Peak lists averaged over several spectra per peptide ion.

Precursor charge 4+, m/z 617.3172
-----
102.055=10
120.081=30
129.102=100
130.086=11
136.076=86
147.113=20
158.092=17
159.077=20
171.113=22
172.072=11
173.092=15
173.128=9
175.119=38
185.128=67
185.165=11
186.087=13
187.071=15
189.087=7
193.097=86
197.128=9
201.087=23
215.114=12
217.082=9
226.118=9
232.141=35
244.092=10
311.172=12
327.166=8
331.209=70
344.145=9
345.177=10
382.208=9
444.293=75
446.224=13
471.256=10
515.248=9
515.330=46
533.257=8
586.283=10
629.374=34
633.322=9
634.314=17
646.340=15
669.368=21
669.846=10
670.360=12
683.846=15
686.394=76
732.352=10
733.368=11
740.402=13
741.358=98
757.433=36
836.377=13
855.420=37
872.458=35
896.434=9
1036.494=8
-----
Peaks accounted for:
| m/z | ion |
|---|---|
| 175.119 | y(1)+ |
| 232.141 | y(2)+ |
| 331.209 | y(3)+ |
| 444.293 | y(4)+ |
| 515.330 | y(5)+ |
| 629.374 | y(6)+ |
| 686.394 | y(7)+ |
| 757.433 | y(8)+ |
| 872.458 | y(9)+ |
| 217.082 | b(2)+ |
| 345.177 | b(3)+ |
| 173.092 | b(3)++ |
| 446.224 | b(4)+ |
| 533.257 | b(5)+ |
| 646.340 | b(6)+ |
| 733.368 | b(7)+ |
| 896.434 | b(8)+ |
| 634.314 | b(12)++ |
| 683.846 | b(13)++ |
| 741.358 | b(14)++ |
| 855.420 | b(16)++ |
| 158.092 | y(1)-NH3+ |
| 215.114 | y(2)-NH3+ |
| 669.368 | y(7)-NH3+ |
| 740.402 | y(8)-NH3+ |
| 327.166 | b(3)-H2O+ |
| 515.248 | b(5)-H2O+ |
| 732.352 | b(14)-H2O++ |
| 189.087 | a(2)+ |
| 159.077 | internal-DA-CO |
| 172.072 | internal-GN |
| 185.128 | internal-AL |
| 186.087 | internal-NA |
| 187.071 | internal-DA |
| 244.092 | internal-DAG |
| 344.145 | internal-DID |
| 136.076 | Imm-Y |
| 670.360 | y(7)-NH3+ M+1 |
Best hit: TDKTSLSYKDAGVDIDAGNALVGR, almost certain
Theoretical neutral mass: 2465.2398 Da
Matched intensity: 71%

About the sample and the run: Sample: Escherichia coli. How were the ions fragmented? By HCD.